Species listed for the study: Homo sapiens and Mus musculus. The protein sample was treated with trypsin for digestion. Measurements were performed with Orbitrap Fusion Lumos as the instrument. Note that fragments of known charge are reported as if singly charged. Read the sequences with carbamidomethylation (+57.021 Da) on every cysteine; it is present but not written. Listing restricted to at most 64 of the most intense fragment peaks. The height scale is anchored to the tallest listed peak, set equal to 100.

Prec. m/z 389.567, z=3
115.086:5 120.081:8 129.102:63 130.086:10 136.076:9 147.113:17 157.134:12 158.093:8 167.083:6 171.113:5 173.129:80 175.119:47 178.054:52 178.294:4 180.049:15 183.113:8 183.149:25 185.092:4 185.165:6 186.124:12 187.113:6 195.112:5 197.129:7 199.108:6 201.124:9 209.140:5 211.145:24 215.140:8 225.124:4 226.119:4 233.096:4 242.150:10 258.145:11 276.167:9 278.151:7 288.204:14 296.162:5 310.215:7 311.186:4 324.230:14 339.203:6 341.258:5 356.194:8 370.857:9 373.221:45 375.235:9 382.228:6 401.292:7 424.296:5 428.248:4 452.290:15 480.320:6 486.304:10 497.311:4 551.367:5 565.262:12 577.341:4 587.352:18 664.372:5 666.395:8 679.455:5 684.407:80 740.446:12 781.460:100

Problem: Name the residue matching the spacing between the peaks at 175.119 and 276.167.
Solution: The two peaks differ by 101.048; this matches threonine (T), residue mass 101.048.

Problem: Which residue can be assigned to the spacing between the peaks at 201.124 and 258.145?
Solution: The difference is 57.021, which corresponds to glycine (G), residue mass 57.021.

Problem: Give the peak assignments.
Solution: 158.093: y1-17 | 171.113: int LG | 173.129: a2 | 175.119: y1 | 183.113: b2-18 | 183.149: int LP-28 | 186.124: int GK | 187.113: y3^2 | 195.112: int PP | 197.129: int TL-18 | 199.108: int PT | 201.124: b2 | 211.145: int LP | 215.140: int TL | 242.150: b5^2 | 258.145: b3 | 276.167: y2 | 278.151: int PPT-18 | 296.162: int PPT | 356.194: y3-17 | 373.221: y3 | 382.228: y7-18^2 | 486.304: y4 | 587.352: y5 | 664.372: b7-17 | 666.395: y6-18 | 684.407: y6 | 781.460: y7

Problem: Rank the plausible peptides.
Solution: SLGKPPTLPTR - high, 99%

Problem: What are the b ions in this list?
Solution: b2, b3 and b5.

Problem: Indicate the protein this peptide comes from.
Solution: Probable RNA-binding protein 46 (Rbm46, P86049, Mus musculus), residues 343 to 353.